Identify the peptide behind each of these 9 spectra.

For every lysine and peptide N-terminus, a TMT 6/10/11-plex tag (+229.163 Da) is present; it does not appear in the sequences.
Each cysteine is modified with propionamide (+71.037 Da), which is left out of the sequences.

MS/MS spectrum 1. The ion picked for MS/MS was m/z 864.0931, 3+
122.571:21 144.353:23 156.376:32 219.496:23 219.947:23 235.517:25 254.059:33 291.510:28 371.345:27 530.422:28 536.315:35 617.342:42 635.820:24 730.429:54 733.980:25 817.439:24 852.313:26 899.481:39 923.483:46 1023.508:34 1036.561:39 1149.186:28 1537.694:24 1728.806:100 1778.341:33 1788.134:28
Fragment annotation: b5 at 730.429, y7 at 923.483, b4 at 617.342, y8 at 1036.561, y4 at 536.315, b12-NH3 at 1537.694
Proposed sequence: SSNVLSEDQDSYLCNVTLFR
Est. probability: 0.90
Precursor error: -0.3 ppm
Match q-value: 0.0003
Organism: Mus musculus
Residues whose order the peaks leave open: S1-V4, S6-Y12, C14-V16, T17-R20

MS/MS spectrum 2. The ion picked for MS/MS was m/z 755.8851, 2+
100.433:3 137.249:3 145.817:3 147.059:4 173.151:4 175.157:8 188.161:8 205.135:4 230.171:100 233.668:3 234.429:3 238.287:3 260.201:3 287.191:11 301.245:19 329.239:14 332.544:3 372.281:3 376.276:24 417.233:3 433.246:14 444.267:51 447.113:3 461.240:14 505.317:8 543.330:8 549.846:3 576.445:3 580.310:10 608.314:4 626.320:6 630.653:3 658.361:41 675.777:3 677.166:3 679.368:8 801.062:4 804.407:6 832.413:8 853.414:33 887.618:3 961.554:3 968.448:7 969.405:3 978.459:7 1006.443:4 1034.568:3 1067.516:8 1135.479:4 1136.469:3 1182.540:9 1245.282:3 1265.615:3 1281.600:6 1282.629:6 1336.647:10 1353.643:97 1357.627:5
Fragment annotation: tag ion at 230.171, b2 at 444.267, b4 at 658.361, y4 at 853.414, y1 at 376.276, a1 at 301.245, b1 at 329.239, y7 at 1182.540, b5 at 832.413, y3 at 679.368, y2 at 505.317, y6 at 1067.516, b3 at 543.330, a6 at 978.459, y5 at 968.448, b6 at 1006.443, b7 at 1135.479
Proposed sequence: VDVDCCEK
Est. probability: 0.99
Precursor error: -1.1 ppm
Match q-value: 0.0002
Organism: Mus musculus
Residues whose order the peaks leave open: none

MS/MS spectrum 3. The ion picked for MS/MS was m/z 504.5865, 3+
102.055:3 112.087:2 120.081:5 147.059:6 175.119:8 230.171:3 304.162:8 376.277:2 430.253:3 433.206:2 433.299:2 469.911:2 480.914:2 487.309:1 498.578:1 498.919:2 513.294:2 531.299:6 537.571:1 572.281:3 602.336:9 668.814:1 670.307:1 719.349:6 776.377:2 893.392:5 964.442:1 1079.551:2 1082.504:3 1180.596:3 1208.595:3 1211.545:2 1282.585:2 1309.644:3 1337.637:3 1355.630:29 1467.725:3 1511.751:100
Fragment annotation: parent at 1511.751, b4 at 602.336, y2 at 304.162, y1 at 175.119, y5-NH3 at 719.349, b3 at 531.299, y6-NH3 at 893.392, Imm-F at 120.081, b9 at 1337.637, a8 at 1180.596, b8 at 1208.595, tag ion at 230.171, b2 at 430.253, y8 at 1082.504, Imm-E at 102.055, y4-NH3 at 572.281, a9 at 1309.644, y3 at 433.206, Imm-R-NH3 at 112.087, b7 at 1079.551, b5 at 776.377, y9 at 1211.545
Proposed sequence: AETACFREER
Est. probability: 0.99
Precursor error: -1.6 ppm
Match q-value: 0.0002
Residues whose order the peaks leave open: F6-R7

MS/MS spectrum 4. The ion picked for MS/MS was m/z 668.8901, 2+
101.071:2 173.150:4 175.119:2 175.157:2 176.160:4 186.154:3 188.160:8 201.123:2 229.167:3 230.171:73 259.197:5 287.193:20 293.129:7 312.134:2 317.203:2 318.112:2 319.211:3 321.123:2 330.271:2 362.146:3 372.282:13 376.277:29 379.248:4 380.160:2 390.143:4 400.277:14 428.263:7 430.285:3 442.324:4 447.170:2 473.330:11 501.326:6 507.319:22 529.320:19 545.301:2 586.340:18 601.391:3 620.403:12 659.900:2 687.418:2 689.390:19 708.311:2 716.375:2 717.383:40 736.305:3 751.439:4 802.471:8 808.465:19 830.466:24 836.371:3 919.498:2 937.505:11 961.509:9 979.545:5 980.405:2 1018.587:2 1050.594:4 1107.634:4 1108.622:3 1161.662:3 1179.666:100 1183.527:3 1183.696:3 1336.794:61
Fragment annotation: tag ion at 230.171, b5 at 717.383, y1 at 376.277, b6 at 830.466, y2 at 507.319, b1 at 287.193, b3 at 529.320, a5 at 689.390, y5 at 808.465, b4 at 586.340, b2 at 400.277, a2 at 372.282, y3 at 620.403, y6 at 937.505, b7 at 961.509, a6 at 802.471, a3 at 501.326, a1 at 259.197, y4 at 751.439, y7 at 1050.594, int. EGM at 318.112, y6-H2O at 919.498
Proposed sequence: GLEGMIMK
Est. probability: 0.99
Precursor error: -0.3 ppm
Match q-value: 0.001
Organism: Mus musculus
Residues whose order the peaks leave open: none

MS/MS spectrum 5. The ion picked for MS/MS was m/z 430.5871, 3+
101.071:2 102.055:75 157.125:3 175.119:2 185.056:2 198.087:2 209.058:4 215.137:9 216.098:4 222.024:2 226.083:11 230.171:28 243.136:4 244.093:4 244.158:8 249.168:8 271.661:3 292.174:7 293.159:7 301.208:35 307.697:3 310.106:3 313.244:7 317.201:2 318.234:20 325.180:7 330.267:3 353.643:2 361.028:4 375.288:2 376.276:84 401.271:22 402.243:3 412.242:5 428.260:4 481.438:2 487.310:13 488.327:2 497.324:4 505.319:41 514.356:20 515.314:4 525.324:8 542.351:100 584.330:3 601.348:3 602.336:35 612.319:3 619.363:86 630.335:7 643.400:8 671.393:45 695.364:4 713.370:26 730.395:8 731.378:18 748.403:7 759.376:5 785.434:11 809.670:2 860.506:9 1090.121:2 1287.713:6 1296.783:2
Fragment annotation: b3 at 542.351, y3 at 619.363, y1 at 376.276, Imm-E at 102.055, b4 at 671.393, y2 at 505.319, y3-NH3 at 602.336, b1 at 301.208, tag ion at 230.171, a2 at 401.271, a3 at 514.356, y4-NH3 at 731.378, y2-H2O at 487.310, b5 at 785.434, int. EN-H2O at 226.083, int. LE-CO at 215.137, y2-H2O^2 at 244.158, b3-NH3 at 525.324, a4 at 643.400, y4-H2O at 730.395, y4 at 748.403, b2-NH3 at 412.242, int. EN-CO at 216.098, int. LE at 243.136, int. EN at 244.093, y3-H2O at 601.348, Imm-Q at 101.071
Proposed sequence: AQLENEK
Est. probability: 0.99
Precursor error: +0.2 ppm
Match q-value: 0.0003
Residues whose order the peaks leave open: Q2-L3

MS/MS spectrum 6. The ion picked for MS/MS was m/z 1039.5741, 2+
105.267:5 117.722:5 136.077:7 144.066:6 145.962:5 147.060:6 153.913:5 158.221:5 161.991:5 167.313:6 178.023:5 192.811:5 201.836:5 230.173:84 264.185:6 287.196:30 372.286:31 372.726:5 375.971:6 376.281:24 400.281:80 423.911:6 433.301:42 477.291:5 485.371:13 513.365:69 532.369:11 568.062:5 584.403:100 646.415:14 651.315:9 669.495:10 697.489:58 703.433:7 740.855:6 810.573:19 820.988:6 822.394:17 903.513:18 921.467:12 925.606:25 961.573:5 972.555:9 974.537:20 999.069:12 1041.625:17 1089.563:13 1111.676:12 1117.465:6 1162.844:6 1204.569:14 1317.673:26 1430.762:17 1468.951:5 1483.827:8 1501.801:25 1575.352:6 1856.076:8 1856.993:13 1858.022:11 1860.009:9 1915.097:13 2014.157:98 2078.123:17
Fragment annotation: b4 at 584.403, tag ion at 230.173, b2 at 400.281, b3 at 513.365, b5 at 697.489, y2 at 433.301, a2 at 372.286, b1 at 287.196, y10-CH4SO at 1317.673, b7 at 925.606, y12-CH4SO at 1501.801, y1 at 376.281, y7-CH4SO at 974.537, b6 at 810.573, y11-CH4SO at 1430.762, y4 at 646.415, a3 at 485.371, y8-CH4SO at 1089.563, b9 at 1111.676, y3 at 532.369, a5 at 669.495
Proposed sequence: GIIAILDDACM(+15.99)NVGK
Est. probability: 0.99
Precursor error: +0.9 ppm
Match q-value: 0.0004
Organism: Mus musculus
Residues whose order the peaks leave open: D8-A9, C10-M11

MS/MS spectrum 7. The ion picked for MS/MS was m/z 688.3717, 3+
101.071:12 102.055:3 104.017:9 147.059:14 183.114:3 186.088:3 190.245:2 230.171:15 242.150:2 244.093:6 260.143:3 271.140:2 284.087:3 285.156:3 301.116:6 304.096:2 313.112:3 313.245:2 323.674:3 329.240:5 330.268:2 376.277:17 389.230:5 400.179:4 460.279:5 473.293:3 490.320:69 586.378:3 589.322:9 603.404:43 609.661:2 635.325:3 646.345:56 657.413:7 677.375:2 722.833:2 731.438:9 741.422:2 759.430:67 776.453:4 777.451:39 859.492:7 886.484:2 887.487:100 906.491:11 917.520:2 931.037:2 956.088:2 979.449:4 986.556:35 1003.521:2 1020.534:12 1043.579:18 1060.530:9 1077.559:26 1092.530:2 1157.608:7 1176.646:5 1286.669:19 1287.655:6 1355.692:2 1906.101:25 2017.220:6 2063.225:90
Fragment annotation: b6 at 887.487, y2 at 490.320, b5 at 759.430, b4 at 646.345, y3 at 603.404, y4 at 777.451, b7 at 986.556, y7 at 1077.559, b10 at 1286.669, b8 at 1043.579, y1 at 376.277, tag ion at 230.171, Imm-Q at 101.071, y6 at 1020.534, y5 at 906.491, b3 at 589.322, a5 at 731.438, y7-NH3 at 1060.530, a6 at 859.492, int. GNE at 301.116, y9-NH3 at 1287.655, int. NE at 244.093, y4^2 at 389.230, b1 at 329.240, b2 at 460.279, y2-NH3 at 473.293, int. QVG at 285.156, Imm-E at 102.055, y3-NH3 at 586.378, int. EC at 304.096, int. VGN at 271.140, int. LQ at 242.150, b5-H2O at 741.422
Proposed sequence: VMEGLQVGNECLNK
Est. probability: 0.99
Precursor error: -1.2 ppm
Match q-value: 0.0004
Organism: Mus musculus
Residues whose order the peaks leave open: none

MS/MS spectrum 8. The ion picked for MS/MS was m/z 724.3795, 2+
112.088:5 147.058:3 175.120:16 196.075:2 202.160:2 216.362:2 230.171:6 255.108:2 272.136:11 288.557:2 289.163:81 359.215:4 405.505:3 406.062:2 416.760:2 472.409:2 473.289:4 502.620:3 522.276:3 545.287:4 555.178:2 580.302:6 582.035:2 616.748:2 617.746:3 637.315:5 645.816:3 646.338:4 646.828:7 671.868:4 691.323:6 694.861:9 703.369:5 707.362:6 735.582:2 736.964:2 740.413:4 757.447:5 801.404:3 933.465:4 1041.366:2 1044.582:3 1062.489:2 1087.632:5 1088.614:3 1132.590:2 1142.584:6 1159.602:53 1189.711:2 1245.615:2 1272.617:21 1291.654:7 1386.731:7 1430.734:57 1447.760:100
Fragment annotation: parent at 1447.760, y2 at 289.163, b7 at 1159.602, y1 at 175.120, y2-NH3 at 272.136, b7-NH3 at 1142.584, y5 at 691.323, b7^2 at 580.302, tag ion at 230.171, b4 at 757.447, Imm-R-NH3 at 112.088, y7 at 933.465, b4-NH3 at 740.413, b1 at 359.215, y8^2 at 545.287, b6 at 1044.582
Proposed sequence: ERLELCDNR
Est. probability: 0.95
Precursor error: -0.5 ppm
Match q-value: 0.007
Organism: Mus musculus
Residues whose order the peaks leave open: L3-E4, L5-C6

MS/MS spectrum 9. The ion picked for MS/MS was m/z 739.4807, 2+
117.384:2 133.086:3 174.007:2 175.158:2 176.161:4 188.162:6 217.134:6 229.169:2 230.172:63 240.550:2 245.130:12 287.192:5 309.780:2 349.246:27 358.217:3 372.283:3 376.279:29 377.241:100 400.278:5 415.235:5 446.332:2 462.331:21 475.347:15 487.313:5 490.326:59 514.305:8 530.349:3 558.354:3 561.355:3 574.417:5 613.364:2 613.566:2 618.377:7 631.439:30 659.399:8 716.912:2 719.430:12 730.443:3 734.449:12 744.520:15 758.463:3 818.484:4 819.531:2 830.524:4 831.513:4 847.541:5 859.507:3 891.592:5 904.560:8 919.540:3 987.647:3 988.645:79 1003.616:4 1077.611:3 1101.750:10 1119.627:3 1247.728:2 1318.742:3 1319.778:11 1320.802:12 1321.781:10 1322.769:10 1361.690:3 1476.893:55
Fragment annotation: b1 at 377.241, y7 at 988.645, tag ion at 230.172, b2 at 490.326, y4 at 631.439, y1 at 376.279, a1 at 349.246, a2 at 462.331, y2 at 475.347, y5 at 744.520, b4 at 734.449, int. PF at 245.130, b6 at 904.560, int. PFIGV at 514.305, int. PF-CO at 217.134, int. PFIG at 415.235, y6 at 891.592, y3 at 574.417, b5 at 847.541, b7 at 1003.616, int. IPF at 358.217
Proposed sequence: FIPFIGVVK
Est. probability: 0.99
Precursor error: -0.4 ppm
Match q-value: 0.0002
Organism: Mus musculus
Residues whose order the peaks leave open: none

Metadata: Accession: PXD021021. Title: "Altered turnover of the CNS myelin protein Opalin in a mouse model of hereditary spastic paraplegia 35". The sample under study is from Mus musculus. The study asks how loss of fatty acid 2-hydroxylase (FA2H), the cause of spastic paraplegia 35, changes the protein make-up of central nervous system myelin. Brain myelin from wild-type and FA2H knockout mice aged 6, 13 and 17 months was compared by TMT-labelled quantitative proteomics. Protease for the digest: trypsin. Recorded on LTQ Orbitrap Velos. Processing: isotope clusters collapsed and converted to charge 1; other peaks left as measured.